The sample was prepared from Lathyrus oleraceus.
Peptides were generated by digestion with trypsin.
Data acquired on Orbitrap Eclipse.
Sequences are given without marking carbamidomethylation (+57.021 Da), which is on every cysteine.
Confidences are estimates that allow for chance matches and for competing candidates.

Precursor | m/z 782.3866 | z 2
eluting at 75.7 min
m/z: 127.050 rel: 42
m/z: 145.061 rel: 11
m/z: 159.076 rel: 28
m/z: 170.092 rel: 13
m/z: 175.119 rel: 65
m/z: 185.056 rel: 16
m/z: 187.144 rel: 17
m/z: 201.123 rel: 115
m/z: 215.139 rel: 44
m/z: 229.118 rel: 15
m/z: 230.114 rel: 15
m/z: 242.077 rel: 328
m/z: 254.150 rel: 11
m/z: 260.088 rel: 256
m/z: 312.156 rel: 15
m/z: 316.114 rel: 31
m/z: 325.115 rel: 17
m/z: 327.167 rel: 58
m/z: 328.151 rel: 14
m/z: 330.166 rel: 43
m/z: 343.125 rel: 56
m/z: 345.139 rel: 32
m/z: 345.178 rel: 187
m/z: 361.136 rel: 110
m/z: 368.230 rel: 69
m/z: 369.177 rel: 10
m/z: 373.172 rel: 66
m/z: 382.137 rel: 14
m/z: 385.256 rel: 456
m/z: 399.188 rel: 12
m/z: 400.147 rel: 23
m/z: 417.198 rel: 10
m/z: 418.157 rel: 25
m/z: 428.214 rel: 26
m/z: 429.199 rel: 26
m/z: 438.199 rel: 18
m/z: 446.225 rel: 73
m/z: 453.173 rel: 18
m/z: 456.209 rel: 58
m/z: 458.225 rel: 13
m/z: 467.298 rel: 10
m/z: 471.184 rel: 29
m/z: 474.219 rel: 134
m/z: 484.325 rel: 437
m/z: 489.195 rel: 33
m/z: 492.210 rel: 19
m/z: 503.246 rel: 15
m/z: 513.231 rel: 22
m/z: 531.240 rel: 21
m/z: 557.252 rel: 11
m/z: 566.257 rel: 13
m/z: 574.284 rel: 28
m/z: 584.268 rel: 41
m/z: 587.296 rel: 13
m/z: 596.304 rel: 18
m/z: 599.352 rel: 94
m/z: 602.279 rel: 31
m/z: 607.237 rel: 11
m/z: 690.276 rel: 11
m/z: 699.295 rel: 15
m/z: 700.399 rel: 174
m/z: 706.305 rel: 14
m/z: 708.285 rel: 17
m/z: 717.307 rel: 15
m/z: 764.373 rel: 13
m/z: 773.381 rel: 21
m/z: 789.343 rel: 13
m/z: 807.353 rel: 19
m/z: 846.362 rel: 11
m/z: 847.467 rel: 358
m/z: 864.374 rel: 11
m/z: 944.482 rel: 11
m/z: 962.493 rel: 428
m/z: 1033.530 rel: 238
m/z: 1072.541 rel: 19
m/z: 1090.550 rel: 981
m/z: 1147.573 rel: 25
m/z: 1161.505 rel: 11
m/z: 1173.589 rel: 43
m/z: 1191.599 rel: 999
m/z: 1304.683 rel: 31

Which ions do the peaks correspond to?
175.119 y1 +R, 385.256 y3 +PL, 484.325 y4 +V, 599.352 y5 +D, 700.399 y6 +T, 847.467 y7 +F, 962.493 y8 +D, 1033.530 y9 +A, 1090.550 y10 +G, 1191.599 y11 +T, 596.304 y11^2+, 1304.683 y12 +I, 145.061 b2 +GS, 260.088 b3 +D, 373.172 b4 +I, 474.219 b5 +T, 531.240 b6 +G, 602.279 b7 +A, 717.307 b8 +D, 864.374 b9 +F, 368.230 y3-NH3, 467.298 y4-NH3, 944.482 y8-H2O, 1072.541 y10-H2O, 1173.589 y11-H2O, 587.296 y11-H2O^2+, 127.050 b2-H2O, 242.077 b3-H2O, 456.209 b5-H2O, 513.231 b6-H2O, 584.268 b7-H2O, 699.295 b8-H2O, 846.362 b9-H2O, 1161.505 b12-H2O, 345.178 a4, 446.225 a5, 503.246 a6, 574.284 a7, 773.381 prec-H2O^2+, 159.076 int TG, 187.144 int IT-CO, 201.123 int DI-CO, 215.139 int IT, 229.118 int DI, 230.114 int TGA, 312.156 int DVP, 330.166 int DIT, 345.139 int TGAD, 417.198 int SDIT

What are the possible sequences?
GSDITGADFTDVPLR
Match confidence: almost certain

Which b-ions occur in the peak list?
b2, b3, b4, b5, b6, b7, b8 and b9.

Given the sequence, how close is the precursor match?
theoretical_mz=782.3861; error=+0.6 ppm.

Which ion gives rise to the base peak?
The annotation at m/z 1191.599 is y11, which stands for the last 11 residues (TGADFTDVPLR), charge 1+.

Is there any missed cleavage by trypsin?
Zero.